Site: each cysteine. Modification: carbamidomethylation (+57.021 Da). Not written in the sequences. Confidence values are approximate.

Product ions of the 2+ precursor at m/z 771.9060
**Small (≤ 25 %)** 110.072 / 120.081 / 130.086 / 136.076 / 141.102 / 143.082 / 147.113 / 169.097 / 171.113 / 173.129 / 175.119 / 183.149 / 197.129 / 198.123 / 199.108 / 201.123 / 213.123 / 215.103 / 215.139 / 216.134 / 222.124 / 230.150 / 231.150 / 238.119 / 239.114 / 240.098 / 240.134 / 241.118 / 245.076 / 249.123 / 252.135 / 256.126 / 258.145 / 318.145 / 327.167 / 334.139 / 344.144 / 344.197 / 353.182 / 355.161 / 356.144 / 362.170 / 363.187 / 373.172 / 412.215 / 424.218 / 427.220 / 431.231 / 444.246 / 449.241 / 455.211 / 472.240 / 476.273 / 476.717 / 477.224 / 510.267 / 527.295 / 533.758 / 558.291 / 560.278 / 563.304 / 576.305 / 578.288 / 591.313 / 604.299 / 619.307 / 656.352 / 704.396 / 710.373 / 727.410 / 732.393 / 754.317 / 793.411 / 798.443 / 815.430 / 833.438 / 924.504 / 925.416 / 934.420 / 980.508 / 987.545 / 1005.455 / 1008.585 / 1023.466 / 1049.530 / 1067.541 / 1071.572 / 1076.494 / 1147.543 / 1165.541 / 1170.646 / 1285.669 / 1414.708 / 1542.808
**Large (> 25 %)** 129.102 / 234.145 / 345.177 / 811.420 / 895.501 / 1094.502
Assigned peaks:
147.113  y1 +K
234.145  y2 +S
363.187  y3 +E
476.273  y4 +I
563.304  y5 +S
710.373  y6 +F
811.420  y7 +T
924.504  y8 +L
1071.572  y9 +F
1170.646  y10 +V
1285.669  y11 +D
1414.708  y12 +E
258.145  b2 +KE
373.172  b3 +D
472.240  b4 +V
619.307  b5 +F
732.393  b6 +L
833.438  b7 +T
980.508  b8 +F
1067.541  b9 +S
129.102  y1-18
130.086  y1-17
216.134  y2-18
793.411  y7-18
240.134  b2-18
241.118  b2-17
355.161  b3-18
356.144  b3-17
455.211  b4-17
815.430  b7-18
1049.530  b9-18
230.150  a2
345.177  a3
444.246  a4
591.313  a5
704.396  a6
1542.808  p
173.129  int. SI-28
197.129  int. LT-18
201.123  int. SI
215.103  int. DV
215.139  int. LT
245.076  int. ED
249.123  int. TF
344.144  int. EDV
362.170  int. DVF
449.241  int. LTFS
120.081  Imm-F
Matches:
#1 KEDVFLTFSIESK (0.99)
Mods: none
Precursor error: -0.2 ppm
Bonds covered: 12 of 12
Neutral mass: 1541.797 Da

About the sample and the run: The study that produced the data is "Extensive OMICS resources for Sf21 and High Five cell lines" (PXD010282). Organisms in this study: Spodoptera frugiperda and Trichoplusia ni. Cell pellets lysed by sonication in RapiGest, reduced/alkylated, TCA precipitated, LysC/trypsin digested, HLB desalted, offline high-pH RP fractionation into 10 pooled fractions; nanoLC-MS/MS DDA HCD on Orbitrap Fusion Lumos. Sample conditions: strain: Sf21; material: cells; extract: tryptic peptides, high pH reversed-phase prefractionated; method: MaxQuant Andromeda peak list, HCD FTMS. The enzyme used for digestion was trypsin. Note that fragments of known charge are reported as if singly charged.